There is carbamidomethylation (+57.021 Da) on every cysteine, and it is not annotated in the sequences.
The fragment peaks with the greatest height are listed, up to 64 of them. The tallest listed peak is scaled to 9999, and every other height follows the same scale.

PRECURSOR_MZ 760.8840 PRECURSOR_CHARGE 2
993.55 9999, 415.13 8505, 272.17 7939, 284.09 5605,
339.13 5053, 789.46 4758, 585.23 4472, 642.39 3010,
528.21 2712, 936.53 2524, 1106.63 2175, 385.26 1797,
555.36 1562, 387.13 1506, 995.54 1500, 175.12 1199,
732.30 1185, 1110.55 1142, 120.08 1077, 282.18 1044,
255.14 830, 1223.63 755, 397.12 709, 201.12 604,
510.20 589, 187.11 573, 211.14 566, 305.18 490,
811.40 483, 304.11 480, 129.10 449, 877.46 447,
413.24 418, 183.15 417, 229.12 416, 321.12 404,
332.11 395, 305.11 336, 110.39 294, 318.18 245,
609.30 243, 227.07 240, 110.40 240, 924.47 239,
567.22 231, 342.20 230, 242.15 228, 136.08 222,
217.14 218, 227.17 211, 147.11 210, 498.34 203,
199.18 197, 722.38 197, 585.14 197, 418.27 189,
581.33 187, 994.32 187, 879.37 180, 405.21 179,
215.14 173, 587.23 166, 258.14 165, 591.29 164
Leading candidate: EN(-17.03)GMLGFFSGLIPR
Confidence in the match: leaning, 70%
Marked peaks:
y9: 993.55
b4: 415.13
y2: 272.17
b3: 284.09
y7: 789.46
b6: 585.23
y6: 642.39
b5: 528.21
y8: 936.53
y10: 1106.63
y3: 385.26
y5: 555.36
a4: 387.13
y1: 175.12
b7: 732.30
F immonium: 120.08
y2-NH3: 255.14
b4-H2O: 397.12
b5-H2O: 510.20
IP internal: 211.14
IP-CO internal: 183.15
LGF internal: 318.18
b2: 227.07
LI internal: 227.17
y4: 498.34
LI-CO internal: 199.18
b8: 879.37
FSGL internal: 405.21
SGL internal: 258.14

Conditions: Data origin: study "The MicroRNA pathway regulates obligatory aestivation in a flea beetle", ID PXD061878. Sample: Psylliodes chrysocephalus. Experimental condition: material: whole body, adult females (pool of 4). Protein digestion was performed with trypsin. The peptide ions were fragmented by HCD; the mass spectrometer was Q Exactive.